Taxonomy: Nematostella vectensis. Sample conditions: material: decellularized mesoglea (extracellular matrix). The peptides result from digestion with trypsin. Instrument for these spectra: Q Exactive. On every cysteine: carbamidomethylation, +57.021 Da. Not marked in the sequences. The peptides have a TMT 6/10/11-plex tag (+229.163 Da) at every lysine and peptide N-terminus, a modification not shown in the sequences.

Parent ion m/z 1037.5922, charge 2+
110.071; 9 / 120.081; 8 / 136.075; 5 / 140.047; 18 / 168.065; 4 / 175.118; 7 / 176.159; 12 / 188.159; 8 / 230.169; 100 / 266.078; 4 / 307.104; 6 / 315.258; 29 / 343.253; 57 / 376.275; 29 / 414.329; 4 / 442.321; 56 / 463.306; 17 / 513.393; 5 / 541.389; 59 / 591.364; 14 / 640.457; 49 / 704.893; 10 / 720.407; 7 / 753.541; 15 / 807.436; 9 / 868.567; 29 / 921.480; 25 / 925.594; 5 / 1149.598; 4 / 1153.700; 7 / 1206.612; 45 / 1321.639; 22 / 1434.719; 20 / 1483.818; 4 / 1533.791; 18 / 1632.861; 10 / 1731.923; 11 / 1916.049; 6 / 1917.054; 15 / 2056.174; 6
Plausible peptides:
* IVVVIDGLDNSEQSK (confidence 0.99)
Mods: only the fixed ones | Molecular formula: C85[13C]8H158N20[15N]2O30 | Error: -1.2 ppm | Explained intensity: 85% | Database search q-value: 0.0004 | Protein: KAP NTPase domain-containing protein (NEMVEDRAFT_v1g24063, A7SLT1) | Organism: Nematostella vectensis | Measured neutral mass: 2073.170 Da
Fragment ions:
110.071; 9 none / 120.081; 8 none / 136.075; 5 none / 140.047; 18 none / 168.065; 4 none / 175.118; 7 none / 176.159; 12 none / 188.159; 8 none / 230.169; 100 tag ion / 266.078; 4 none / 307.104; 6 none / 315.258; 29 a1+ / 343.253; 57 b1+ / 376.275; 29 y1+ / 414.329; 4 a2+ / 442.321; 56 b2+ / 463.306; 17 y2+ / 513.393; 5 a3+ / 541.389; 59 b3+ / 591.364; 14 y3+ / 640.457; 49 b4+ / 704.893; 10 none / 720.407; 7 y4+ / 753.541; 15 b5+ / 807.436; 9 y5+ / 868.567; 29 b6+ / 921.480; 25 y6+ / 925.594; 5 b7+ / 1149.598; 4 y8+ / 1153.700; 7 b9+ / 1206.612; 45 y9+ / 1321.639; 22 y10+ / 1434.719; 20 y11+ / 1483.818; 4 b12+ / 1533.791; 18 y12+ / 1632.861; 10 y13+ / 1731.923; 11 y14+ / 1916.049; 6 none / 1917.054; 15 none / 2056.174; 6 none